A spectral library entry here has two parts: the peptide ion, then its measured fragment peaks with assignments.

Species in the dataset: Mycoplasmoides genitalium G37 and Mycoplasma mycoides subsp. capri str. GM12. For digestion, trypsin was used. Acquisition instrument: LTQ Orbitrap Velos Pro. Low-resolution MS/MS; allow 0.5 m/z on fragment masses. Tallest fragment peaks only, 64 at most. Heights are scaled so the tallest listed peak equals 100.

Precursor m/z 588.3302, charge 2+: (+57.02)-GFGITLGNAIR
234.1/15 "a2"
262.1/10 "b2"
288.2/12 "y2"
319.2/16 "b3"
361.3/10
386.3/9
404.3/17 "a4"
432.3/24 "b4"
473.2/11 "y4"
474.3/29
511.6/11
516.3/10
530.3/54 "y5"
531.4/36
533.3/21 "b5"
554.5/10
558.4/14
561.5/10
566.0/15
567.2/17
570.5/44
571.4/37
572.4/24
573.2/18
574.6/12
575.8/20
576.5/38
579.2/48 "prec-H2O^2"
579.9/30
628.2/18
629.4/16
630.4/14
643.6/17 "y6"
644.5/40
645.4/11
646.4/31 "b6"
655.7/10
686.5/20
689.6/19
703.5/26 "b7"
726.8/11
743.6/12
744.5/100 "y7"
745.5/45 "y7 13C"
746.6/13
749.6/10
750.8/9
772.7/13
787.2/33
788.1/12
791.6/26
808.9/10
820.6/20
835.6/11
857.6/10 "y8"
862.6/25
863.6/12
888.7/11 "b9"
914.6/49 "y9"
915.7/41
916.7/13
948.7/19
1001.7/11 "b10"
1002.8/11
Probability: 85%